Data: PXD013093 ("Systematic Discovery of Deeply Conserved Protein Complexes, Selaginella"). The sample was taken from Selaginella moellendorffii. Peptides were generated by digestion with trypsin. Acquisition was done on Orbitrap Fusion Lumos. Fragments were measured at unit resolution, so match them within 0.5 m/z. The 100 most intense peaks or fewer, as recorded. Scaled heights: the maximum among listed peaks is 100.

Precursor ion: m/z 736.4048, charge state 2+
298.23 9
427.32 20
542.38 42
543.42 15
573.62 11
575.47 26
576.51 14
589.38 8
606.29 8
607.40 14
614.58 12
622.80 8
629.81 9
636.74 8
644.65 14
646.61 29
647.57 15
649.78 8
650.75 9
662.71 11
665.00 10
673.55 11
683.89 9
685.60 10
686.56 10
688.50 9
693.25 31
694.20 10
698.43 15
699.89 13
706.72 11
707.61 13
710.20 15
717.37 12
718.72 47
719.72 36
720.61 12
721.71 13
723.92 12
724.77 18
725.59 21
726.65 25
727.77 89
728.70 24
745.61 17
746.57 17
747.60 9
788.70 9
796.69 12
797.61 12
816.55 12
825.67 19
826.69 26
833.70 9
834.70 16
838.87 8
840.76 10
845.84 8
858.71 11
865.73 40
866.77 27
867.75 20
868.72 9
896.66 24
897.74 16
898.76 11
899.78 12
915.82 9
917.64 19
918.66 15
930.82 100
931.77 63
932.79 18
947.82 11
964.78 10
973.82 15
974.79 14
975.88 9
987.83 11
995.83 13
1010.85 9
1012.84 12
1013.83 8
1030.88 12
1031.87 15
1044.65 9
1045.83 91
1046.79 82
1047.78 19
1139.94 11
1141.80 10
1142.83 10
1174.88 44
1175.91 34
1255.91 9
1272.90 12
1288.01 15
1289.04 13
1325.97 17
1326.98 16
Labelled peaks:
ion	m/z
y5	573.62
y7 +LF	833.70
y8 +P	930.82
y9 +D	1045.83
y10 +E	1174.88
y11 +L	1288.01
y12²⁺ +P	693.25
b3 +SPL	298.23
b4 +E	427.32
b5 +D	542.38
b8 +PLF	899.78
b9 +L	1012.84
b10 +E	1141.80
b12 +LA	1325.97
precursor-H2O²⁺	727.77
b5 isotope	543.42
y8 isotope	931.77
b9 isotope	1013.83
y10 isotope	1175.91
y11 isotope	1289.04
b12 isotope	1326.98
Candidate sequences:
1) SPLEDPLFLELAK	0.98
Mods: none | Chemical formula: C69H110N14O21 | Precursor mass error: -1.3 ppm | Matched intensity: 35% | Measured neutral mass: 1470.795 Da